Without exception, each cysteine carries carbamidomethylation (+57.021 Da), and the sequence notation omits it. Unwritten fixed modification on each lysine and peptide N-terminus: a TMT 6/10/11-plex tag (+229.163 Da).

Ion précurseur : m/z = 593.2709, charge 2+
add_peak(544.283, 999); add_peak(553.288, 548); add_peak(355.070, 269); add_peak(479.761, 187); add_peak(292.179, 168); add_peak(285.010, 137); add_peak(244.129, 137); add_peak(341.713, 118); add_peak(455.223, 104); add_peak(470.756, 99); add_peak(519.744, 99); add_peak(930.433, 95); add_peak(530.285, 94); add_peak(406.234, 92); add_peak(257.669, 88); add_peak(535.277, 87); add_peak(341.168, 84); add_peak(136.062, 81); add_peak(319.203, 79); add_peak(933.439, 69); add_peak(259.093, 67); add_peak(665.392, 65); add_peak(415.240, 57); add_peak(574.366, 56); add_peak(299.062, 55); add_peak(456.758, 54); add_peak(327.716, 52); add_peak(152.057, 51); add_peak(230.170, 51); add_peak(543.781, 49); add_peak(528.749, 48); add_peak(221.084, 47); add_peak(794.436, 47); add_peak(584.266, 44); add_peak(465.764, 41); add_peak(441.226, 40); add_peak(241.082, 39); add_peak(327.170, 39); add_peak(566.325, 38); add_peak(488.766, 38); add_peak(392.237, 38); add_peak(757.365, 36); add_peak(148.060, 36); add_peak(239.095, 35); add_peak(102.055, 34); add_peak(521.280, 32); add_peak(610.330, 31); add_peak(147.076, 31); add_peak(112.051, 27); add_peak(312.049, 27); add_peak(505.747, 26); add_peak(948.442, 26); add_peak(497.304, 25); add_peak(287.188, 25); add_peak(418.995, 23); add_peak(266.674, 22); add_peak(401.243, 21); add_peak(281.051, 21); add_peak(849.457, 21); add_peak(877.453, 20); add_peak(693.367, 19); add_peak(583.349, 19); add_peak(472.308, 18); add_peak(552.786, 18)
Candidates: {"GARS(ph)VEEE": 0.99}
Elemental formula: C42[13C]4H78N12[15N]O21P | Calculated monoisotopic mass: 1184.5277 Da | Precursor mass error: -0.4 ppm | Explained intensity: 39% | Bond coverage: 4 of 7 | Protein match: Voltage-gated monoatomic cation channel TMEM109 (TMEM109, Q9BVC6) | Residues: 236-243 | Taxon: Homo sapiens
What each peak is:
102.055  Imm-E
148.060  y1
230.170  intact tag
259.093  y2-H2O
287.188  b1
292.179  b4-H3PO4^2+
341.168  b4^2+
341.713  b5-H3PO4^2+
406.234  b6-H3PO4^2+
455.223  b6^2+
470.756  b7-H3PO4^2+
497.304  b3-NH3
519.744  b7^2+
544.283  precursor-H3PO4^2+
583.349  b4-H3PO4
584.266  precursor-H2O^2+

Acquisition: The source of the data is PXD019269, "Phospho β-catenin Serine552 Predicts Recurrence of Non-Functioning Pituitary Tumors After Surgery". Sampled organism(s): Homo sapiens. Conditions of this sample: material: pituitary tumour tissue; clinical group: non-functioning pituitary tumour; extract: TiO2 phosphopeptide enrichment; tmt channels: non-invasive/non-recurrent (126), invasive (127, 129), recurrent (130); fraction: bRPLC fraction 9. Protease for the digest: trypsin. For these measurements the instrument was LTQ Orbitrap and fragmentation was done by HCD.